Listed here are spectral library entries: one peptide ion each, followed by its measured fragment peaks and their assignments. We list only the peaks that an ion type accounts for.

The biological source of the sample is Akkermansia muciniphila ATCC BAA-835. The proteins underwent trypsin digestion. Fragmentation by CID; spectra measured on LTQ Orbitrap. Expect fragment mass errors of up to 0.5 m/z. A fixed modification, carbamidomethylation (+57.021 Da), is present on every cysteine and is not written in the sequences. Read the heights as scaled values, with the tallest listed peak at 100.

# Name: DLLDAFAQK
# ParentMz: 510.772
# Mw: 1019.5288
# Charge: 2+
peak_mz	I(rel)	assignment
201.2	35.2	a2
211.1	11.5	b2-H2O
342.1	17.9	b3
346.3	24.2	y3
396.9	100.0	y7^2
457.0	34.3	b4
501.5	53.2	prec-H2O^2
679.5	56.1	y6
792.3	81.0	y7
874.3	46.2	b8
Match confidence: 99%

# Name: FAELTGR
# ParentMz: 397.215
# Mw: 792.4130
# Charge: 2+
peak_mz	I(rel)	assignment
191.0	19.4	a2
218.9	60.9	b2
232.2	11.4	y2
333.3	24.5	y3
348.0	20.6	b3
388.1	20.3	prec-H2O^2
446.3	30.9	y4
557.3	3.6	y5-H2O
562.2	7.8	b5
575.3	100.0	y5
646.3	9.9	y6
Match confidence: 99%